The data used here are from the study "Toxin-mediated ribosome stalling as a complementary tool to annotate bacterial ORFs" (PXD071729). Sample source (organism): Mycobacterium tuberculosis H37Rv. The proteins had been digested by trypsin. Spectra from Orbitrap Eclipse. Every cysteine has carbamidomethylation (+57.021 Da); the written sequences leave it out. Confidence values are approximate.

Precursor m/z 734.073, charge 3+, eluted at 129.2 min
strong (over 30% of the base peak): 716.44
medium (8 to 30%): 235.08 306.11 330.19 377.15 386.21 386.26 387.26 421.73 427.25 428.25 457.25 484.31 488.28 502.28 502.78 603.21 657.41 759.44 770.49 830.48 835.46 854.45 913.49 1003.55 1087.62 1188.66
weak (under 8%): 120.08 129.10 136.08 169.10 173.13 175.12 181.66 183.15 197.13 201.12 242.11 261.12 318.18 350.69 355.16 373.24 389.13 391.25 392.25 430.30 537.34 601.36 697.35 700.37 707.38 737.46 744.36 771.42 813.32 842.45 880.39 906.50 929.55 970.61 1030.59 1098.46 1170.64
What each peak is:
- y3 +GNK, 318.18
- y5 +GL, 488.28
- y6 +I, 601.36
- y8 +GT, 759.44
- y9 +A, 830.48
- y10 +V, 929.55
- y11 +T, 1030.59
- y12 +G, 1087.62
- y13 +T, 1188.66
- b2 +SM(+15.99), 235.08
- b3 +A, 306.11
- b4 +A, 377.15
- b7 +PIL, 700.37
- b8 +A, 771.42
- b9 +A, 842.45
- b10 +A, 913.49
- y1-H2O, 129.10
- y13-H2O, 1170.64
- b3-CH4SO, 242.11
- int PILAAA, 537.34
Rank 1: SM(+15.99)AAPILAAAVTGTVAGTIGLGNK 99%
PTMs: oxidation on M2; Theoretical neutral mass: 2199.1933 Da; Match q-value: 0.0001; Protein match: Trans-acting enoyl reductase (Rv2953, P9WGV5); Residues: 284-307; Organism: Mycobacterium tuberculosis; Observed mass: 2199.197 Da; Order not fixed by the main ion series: S1-M2, P5-L7, G17-T18, G20-L21, G22-K24